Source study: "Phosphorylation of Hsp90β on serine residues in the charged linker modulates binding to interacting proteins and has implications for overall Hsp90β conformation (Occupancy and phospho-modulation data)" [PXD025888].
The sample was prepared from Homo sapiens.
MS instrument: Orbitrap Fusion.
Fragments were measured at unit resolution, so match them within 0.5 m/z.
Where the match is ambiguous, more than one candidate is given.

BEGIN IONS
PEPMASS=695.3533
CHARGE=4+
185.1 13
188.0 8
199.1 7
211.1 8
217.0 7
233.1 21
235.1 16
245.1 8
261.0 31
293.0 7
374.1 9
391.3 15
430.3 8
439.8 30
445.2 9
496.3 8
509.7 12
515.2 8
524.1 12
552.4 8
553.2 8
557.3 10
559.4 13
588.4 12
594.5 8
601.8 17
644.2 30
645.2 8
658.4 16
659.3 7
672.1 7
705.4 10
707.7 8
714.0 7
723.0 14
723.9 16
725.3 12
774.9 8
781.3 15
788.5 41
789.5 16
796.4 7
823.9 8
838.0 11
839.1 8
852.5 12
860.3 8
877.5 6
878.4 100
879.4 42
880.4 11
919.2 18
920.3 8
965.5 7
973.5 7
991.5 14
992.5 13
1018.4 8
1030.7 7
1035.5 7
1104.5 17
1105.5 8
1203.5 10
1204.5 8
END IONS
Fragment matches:
185.1: y1
557.3: y4
644.2: y5
781.3: y6
391.3: y6(2+)
878.4: y7
439.8: y7(2+)
991.5: y8
496.3: y8(2+)
1104.5: y9
774.9: y13(2+)
261.0: b2
374.1: b3
725.3: b6
796.4: b7
559.4: b10(2+)
723.9: b13(2+)
788.5: b14(2+)
838.0: b15(2+)
860.3: y7-H2O
973.5: y8-H2O
233.1: a2
1203.5: y10 or y21(2+)
645.2: y5+i
879.4: y7+i
1105.5: y9+i
Rank 1: MEIVDHALHALTDEVIIPHSGWER(+10)
ID confidence: secure
Not ruled out: none close
Modifications: a heavy SILAC label on R24; Molecular formula: C117[13C]6H190N30[15N]4O37S; Error: +0.2 ppm; Share of listed intensity explained: 58%; Bonds covered: 15 of 23